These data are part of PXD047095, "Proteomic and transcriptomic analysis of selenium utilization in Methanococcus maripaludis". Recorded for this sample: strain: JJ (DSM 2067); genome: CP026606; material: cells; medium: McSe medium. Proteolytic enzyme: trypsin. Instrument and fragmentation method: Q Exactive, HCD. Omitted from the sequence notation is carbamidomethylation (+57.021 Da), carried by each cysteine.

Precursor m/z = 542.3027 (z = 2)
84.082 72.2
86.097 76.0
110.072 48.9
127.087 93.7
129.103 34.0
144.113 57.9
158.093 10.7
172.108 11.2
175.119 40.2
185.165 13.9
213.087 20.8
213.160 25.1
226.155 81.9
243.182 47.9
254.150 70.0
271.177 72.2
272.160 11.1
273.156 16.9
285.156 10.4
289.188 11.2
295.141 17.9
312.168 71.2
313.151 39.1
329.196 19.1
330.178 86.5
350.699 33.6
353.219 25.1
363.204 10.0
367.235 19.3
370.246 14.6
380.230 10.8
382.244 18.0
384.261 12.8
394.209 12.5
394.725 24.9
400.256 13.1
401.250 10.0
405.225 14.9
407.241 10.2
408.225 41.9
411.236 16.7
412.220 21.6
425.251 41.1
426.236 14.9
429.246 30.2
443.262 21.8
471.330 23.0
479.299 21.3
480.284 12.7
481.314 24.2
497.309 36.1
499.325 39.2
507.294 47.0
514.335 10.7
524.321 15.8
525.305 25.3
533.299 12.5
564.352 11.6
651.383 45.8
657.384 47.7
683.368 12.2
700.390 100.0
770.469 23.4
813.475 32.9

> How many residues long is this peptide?
A total of 9 residues.

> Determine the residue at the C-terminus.
Arginine, R.

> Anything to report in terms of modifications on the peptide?
Yes. Modification list: cyclisation to pyroglutamate on the N-terminus.

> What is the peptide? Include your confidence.
[Gln->pyro-Glu]-QALHSYILR
Confidence in the match: confident
Other candidates: none

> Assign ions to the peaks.
86.097 = Imm-L/I, 271.177 = y2-NH3, 110.072 = Imm-H, 651.383 = y5, 175.119 = y1, 394.725 = y6++, 384.261 = y3-NH3, 533.299 = p-H2O++, 564.352 = y4, 158.093 = y1-NH3

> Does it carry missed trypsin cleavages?
It has none.

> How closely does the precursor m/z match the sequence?
Theoretical m/z 542.3009; mass error +3.3 ppm.